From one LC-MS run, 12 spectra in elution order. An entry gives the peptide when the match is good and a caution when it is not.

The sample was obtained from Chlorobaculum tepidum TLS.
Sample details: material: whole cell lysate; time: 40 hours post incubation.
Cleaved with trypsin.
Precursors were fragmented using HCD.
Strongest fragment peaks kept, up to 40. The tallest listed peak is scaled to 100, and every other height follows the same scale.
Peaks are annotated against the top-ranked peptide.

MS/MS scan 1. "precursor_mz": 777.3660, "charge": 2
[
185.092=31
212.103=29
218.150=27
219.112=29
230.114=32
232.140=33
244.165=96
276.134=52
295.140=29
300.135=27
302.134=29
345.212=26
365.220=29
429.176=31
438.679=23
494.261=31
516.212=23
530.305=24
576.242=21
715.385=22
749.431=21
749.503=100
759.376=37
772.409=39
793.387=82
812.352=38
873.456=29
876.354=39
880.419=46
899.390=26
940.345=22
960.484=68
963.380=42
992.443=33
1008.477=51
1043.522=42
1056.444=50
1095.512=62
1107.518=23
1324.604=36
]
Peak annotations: 218.150 = y2 +AK | 365.220 = y3 +F | 494.261 = y4 +E | 793.387 = y6 +PW(+15.99) | 880.419 = y7 +S | 1008.477 = y9 +GA | 1095.512 = y10 +S | 1324.604 = y12 +TQ | 230.114 = b2 +QT | 212.103 = b2-H2O | 429.176 = int(PW(+15.99)E) | 516.212 = int(SPW(+15.99)E) | 576.242 = int(PW(+15.99)EF)
Ranked matches:
1. QTTQSGASPW(+15.99)EFAK	0.70

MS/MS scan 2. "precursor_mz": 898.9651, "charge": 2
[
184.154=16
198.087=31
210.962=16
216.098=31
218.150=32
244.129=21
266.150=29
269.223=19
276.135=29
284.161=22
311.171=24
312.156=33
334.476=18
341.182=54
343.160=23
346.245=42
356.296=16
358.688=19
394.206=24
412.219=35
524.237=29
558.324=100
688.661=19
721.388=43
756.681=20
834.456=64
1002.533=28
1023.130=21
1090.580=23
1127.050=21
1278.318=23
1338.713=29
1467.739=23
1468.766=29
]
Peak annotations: 218.150 = y2 +AK | 346.245 = y3 +K | 558.324 = y5 +PD | 721.388 = y6 +Y | 1090.580 = y9 +QQL | 1338.713 = y11 +TF | 1467.739 = y12 +E | 216.098 = b2 +QS | 198.087 = b2-H2O | 311.171 = b3-H2O | 312.156 = b3-NH3 | 244.129 = int(DK) | 276.135 = int(FQ) | 341.182 = int(PDK) | 412.219 = int(PDKA)
Ranked matches:
1. QSIETFQQLYPDKAK via the M+1 peak	0.99

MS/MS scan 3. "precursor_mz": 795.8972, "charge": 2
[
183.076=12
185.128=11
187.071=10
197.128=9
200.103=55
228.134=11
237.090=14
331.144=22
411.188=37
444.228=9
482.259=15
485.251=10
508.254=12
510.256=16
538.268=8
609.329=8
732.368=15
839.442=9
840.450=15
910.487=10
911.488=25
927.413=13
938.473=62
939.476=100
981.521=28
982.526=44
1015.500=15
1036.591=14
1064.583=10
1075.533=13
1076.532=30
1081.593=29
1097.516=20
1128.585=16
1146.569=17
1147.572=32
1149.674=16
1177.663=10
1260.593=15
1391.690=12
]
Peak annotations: 485.251 = y3 +YFR | 938.473 = y7 | 1075.533 = y8 +H | 538.268 = y8^2+ | 1146.569 = y9 +A | 200.103 = b2 +AQ | 331.144 = b3 +M | 444.228 = b4 +L | 183.076 = b2-NH3 | 939.476 = y7 M+1 | 1076.532 = y8 M+1 | 1147.572 = y9 M+1
Ranked matches:
1. AQMLAHPNLEYFR via the M+1 peak	0.99

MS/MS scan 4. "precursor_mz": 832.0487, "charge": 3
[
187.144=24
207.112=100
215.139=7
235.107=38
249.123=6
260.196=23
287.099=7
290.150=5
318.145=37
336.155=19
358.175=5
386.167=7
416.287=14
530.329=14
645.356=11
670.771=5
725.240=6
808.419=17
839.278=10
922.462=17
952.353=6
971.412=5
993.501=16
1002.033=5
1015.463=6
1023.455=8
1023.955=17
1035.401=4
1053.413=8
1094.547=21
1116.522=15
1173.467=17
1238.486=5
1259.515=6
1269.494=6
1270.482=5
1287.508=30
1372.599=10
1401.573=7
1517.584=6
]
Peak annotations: 260.196 = y2 +LK | 416.287 = y4 +GV | 530.329 = y5 +N | 645.356 = y6 +D | 808.419 = y7 +Y | 922.462 = y8 +N | 993.501 = y9 +A | 1094.547 = y10 +T | 1023.455 = y19^2+ | 235.107 = b2 +SF | 336.155 = b3 +T | 971.412 = b9 | 1173.467 = b11 +SD | 1287.508 = b12 +N | 318.145 = b3-H2O | 1269.494 = b12-H2O | 1270.482 = b12-NH3 | 207.112 = a2 | 1259.515 = a12 | 187.144 = int(TI-CO) | 215.139 = int(TI) | 249.123 = int(FT) | 287.099 = int(DNG) | 386.167 = int(DNGV) | 1023.955 = y19^2+ M+1
Ranked matches:
1. SFTIGDNVDSDNITANYDNGVLK with a sodium ion in place of a proton (+21.982 Da); the site is not settled	0.90

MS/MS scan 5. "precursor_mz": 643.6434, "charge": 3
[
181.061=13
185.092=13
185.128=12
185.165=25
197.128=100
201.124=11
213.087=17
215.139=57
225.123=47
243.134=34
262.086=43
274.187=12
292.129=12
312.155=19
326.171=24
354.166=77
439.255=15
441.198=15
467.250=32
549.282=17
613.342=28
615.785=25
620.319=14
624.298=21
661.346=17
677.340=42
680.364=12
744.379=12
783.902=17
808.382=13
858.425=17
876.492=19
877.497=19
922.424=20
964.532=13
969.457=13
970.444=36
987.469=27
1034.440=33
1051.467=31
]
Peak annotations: no ion series assigned
Ranked matches: none found

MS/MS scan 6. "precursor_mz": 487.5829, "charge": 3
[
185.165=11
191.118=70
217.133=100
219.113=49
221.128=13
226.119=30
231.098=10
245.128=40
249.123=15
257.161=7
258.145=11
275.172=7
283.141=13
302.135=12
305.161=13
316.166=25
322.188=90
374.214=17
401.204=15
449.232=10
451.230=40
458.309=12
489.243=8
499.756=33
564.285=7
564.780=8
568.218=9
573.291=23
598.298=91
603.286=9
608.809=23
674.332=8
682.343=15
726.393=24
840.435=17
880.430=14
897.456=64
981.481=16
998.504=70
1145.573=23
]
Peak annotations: 322.188 = y2 +FR | 451.230 = y3 +E | 226.119 = y3^2+ | 598.298 = y4 +F | 726.393 = y5 +K | 840.435 = y6 +N | 897.456 = y7 +G | 449.232 = y7^2+ | 998.504 = y8 +T | 499.756 = y8^2+ | 1145.573 = y9 +F | 573.291 = y9^2+ | 608.809 = y10^2+ +A | 682.343 = y11^2+ +F | 245.128 = b2 +PF | 316.166 = b3 +A | 564.285 = b5 +FT | 305.161 = y2-NH3 | 880.430 = y7-NH3 | 981.481 = y8-NH3 | 564.780 = y9-NH3^2+ | 603.286 = b6-H2O | 217.133 = a2 | 191.118 = int(FA-CO) | 219.113 = int(FA) | 221.128 = int(FT-CO) | 249.123 = int(FT)
Ranked matches:
1. PFAFTGNKFEFR	0.99

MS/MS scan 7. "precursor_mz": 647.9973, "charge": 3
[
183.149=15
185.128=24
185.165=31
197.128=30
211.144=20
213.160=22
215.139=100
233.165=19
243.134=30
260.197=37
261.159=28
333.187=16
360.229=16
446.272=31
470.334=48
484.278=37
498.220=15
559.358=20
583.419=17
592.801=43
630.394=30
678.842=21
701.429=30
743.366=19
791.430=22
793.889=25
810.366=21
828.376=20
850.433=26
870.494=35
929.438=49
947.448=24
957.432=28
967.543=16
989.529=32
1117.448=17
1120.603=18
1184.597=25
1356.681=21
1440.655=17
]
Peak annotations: no ion series assigned
Ranked matches: no confident match

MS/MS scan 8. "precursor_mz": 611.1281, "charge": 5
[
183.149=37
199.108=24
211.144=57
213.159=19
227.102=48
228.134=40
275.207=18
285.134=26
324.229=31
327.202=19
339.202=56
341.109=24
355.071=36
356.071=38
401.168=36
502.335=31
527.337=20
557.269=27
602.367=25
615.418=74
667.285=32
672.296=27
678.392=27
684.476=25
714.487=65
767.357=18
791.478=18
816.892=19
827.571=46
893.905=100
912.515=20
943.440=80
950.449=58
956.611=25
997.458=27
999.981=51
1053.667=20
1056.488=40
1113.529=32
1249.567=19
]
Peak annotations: 275.207 = y2 +KK | 502.335 = y4 +NL | 615.418 = y5 +L | 714.487 = y6 +V | 827.571 = y7 +I | 956.611 = y8 +E | 1053.667 = y9 +P | 527.337 = y9^2+ | 912.515 = y16^2+ | 950.449 = b17^2+ | 999.981 = b18^2+ +V | 327.202 = int(VLN)
Ranked matches:
1. ID(-18.01)GVFHEFSTIDGVREDVPEIVLNLKK	0.10
2. IDGVFHEFST(-18.01)IDGVREDVPEIVLNLKK	0.10
3. IDGVFHEFS(-18.01)TIDGVREDVPEIVLNLKK	0.05
4. IDGVFHE(-18.01)FSTIDGVREDVPEIVLNLKK	0.05

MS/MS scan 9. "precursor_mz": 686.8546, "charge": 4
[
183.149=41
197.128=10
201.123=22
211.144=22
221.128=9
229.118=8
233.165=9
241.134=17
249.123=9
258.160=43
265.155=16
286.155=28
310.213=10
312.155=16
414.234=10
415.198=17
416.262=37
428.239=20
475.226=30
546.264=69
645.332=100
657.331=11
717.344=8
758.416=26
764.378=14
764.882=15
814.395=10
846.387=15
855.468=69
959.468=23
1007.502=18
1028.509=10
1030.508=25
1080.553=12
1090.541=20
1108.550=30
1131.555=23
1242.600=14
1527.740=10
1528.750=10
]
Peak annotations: 475.226 = y4 | 546.264 = y5 +A | 645.332 = y6 +V | 758.416 = y7 +I | 855.468 = y8 +P | 428.239 = y8^2+ | 286.155 = b2 +WV | 415.198 = b3 +E | 657.331 = b10^2+ | 1527.740 = b12 +VD | 764.378 = b12^2+ | 764.882 = y14-NH3^2+ | 258.160 = a2 | 183.149 = int(PI-CO) | 201.123 = int(VE-CO) | 211.144 = int(PI) | 221.128 = int(TF-CO) | 229.118 = int(VE) | 249.123 = int(TF) | 310.213 = int(PIV) | 1528.750 = b12 M+1
Ranked matches:
1. WVEWIKENLDVDITFPIVAANDR via the M+1 peak	0.80
2. WVEWIKEN(+0.98)LDVDITFPIVAANDR	0.10

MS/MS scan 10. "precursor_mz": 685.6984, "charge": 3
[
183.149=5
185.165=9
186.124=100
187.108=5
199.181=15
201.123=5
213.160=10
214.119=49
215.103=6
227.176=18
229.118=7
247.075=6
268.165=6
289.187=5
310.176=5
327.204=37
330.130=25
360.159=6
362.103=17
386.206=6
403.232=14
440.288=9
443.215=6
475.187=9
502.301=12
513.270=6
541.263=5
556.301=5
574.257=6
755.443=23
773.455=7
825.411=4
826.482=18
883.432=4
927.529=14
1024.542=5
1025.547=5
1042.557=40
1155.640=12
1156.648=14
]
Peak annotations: 289.187 = y3 +AAK | 403.232 = y4 +N | 502.301 = y5 +V | 755.443 = y8 +GT(-18.01)I | 826.482 = y9 +A | 927.529 = y10 +T | 1042.557 = y11 +D | 1155.640 = y12 +I | 214.119 = b2 +NV | 327.204 = b3 +L | 440.288 = b4 +L | 201.123 = y2-NH3 | 386.206 = y4-NH3 | 1024.542 = y11-H2O | 513.270 = y11-NH3^2+ | 310.176 = b3-NH3 | 883.432 = b8-NH3 | 186.124 = a2 | 185.165 = int(VL-CO) | 187.108 = int(VD-CO) | 199.181 = int(LL-CO) | 213.160 = int(VL) | 215.103 = int(VD) | 227.176 = int(LL) | 229.118 = int(ID) | 247.075 = int(DM) | 330.130 = int(VDD) | 360.159 = int(DMI) | 362.103 = int(DDM) | 443.215 = int(LVDD) | 475.187 = int(DDMI) | 1025.547 = y11-H2O M+1 | 1156.648 = y12 M+1
Ranked matches:
1. NVLLVDDMIDTAGT(-18.01)IVNAAK	0.80

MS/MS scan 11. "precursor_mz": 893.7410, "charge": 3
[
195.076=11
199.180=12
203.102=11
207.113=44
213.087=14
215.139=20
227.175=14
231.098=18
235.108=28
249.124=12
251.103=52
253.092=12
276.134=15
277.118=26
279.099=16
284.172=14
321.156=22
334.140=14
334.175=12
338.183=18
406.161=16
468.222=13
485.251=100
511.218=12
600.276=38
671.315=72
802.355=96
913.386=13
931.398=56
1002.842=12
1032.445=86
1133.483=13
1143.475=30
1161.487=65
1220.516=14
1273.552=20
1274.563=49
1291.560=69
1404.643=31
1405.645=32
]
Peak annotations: 338.183 = y2 +YR | 485.251 = y3 +F | 600.276 = y4 +D | 671.315 = y5 +A | 802.355 = y6 +M | 931.398 = y7 +E | 1032.445 = y8 +T | 1161.487 = y9 +E | 1274.563 = y10 +L | 235.108 = b2 +FS | 511.218 = b4 +FE | 1133.483 = b9 | 1220.516 = b10 +S | 1291.560 = b11 +A | 1404.643 = b12 +L | 321.156 = y2-NH3 | 468.222 = y3-NH3 | 913.386 = y7-H2O | 1143.475 = y9-H2O | 1273.552 = b11-H2O | 207.113 = a2 | 199.180 = int(LL-CO) | 203.102 = int(ET-CO) | 213.087 = int(ET-H2O) | 227.175 = int(LL) | 231.098 = int(ET) | 249.124 = int(FE-CO) | 253.092 = int(HD) | 277.118 = int(FE) | 334.140 = int(ADF) | 406.161 = int(FEE) | 1405.645 = b12 M+1
Ranked matches:
1. FSFEELQHDSALLETEMADFYR via the M+1 peak	0.99

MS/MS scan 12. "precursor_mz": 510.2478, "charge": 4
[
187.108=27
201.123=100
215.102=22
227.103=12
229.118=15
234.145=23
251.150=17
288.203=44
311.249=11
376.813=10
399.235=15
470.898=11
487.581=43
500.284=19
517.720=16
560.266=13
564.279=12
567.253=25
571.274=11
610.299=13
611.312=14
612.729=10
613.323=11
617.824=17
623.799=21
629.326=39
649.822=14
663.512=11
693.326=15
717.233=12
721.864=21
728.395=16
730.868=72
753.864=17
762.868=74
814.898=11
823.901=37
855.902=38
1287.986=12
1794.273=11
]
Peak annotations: 288.203 = y2 +LR | 564.279 = y4 +M(+15.99)E | 693.326 = y5 +E | 649.822 = y10^2+ | 762.868 = y12^2+ +PE | 855.902 = y14^2+ +AD | 215.102 = b2 +VD | 611.312 = b6 | 399.235 = y3-H2O | 500.284 = y4-CH4SO | 629.326 = y5-CH4SO | 728.395 = y6-CH4SO | 617.824 = y10-CH4SO^2+ | 730.868 = y12-CH4SO^2+ | 753.864 = y12-H2O^2+ | 823.901 = y14-CH4SO^2+ | 187.108 = a2
Ranked matches:
1. VDIADPELLELVEM(+15.99)ELR, carrying a calcium ion in place of two protons (+37.947 Da) at an undetermined site	0.90